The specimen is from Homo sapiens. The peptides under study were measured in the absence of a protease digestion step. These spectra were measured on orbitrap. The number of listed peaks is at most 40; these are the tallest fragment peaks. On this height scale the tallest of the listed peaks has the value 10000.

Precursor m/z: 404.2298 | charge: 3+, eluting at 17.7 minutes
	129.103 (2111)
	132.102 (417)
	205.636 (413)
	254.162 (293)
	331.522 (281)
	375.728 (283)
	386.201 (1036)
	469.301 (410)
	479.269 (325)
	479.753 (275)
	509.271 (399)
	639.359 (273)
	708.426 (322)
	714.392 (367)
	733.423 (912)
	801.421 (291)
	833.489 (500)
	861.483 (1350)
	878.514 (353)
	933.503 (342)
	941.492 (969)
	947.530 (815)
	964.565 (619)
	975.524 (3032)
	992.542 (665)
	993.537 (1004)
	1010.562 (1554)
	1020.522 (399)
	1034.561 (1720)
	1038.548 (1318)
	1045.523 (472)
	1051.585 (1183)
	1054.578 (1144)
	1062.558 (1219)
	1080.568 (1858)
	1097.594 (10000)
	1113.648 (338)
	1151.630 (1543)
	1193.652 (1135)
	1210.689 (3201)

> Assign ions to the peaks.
[(132.102, "y1 +I"), (714.392, "y6"), (801.421, "y7 +S"), (479.269, "y8²⁺ +R"), (1054.578, "y9 +P"), (254.162, "b2 +RP"), (205.636, "b3²⁺ +R"), (375.728, "b6²⁺ +SPR"), (878.514, "b7 +Q"), (992.542, "b8 +N"), (733.423, "b6-NH3"), (861.483, "b7-NH3"), (975.524, "b8-NH3"), (1062.558, "b9-NH3")]

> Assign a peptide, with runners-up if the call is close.
  RPRSPRQNSI | near certain

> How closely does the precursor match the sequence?
The deviation from the calculated m/z of 404.2303 is -1.2 ppm.

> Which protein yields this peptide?
Ataxin-2 (ATXN2, Q99700), residues 689 to 698.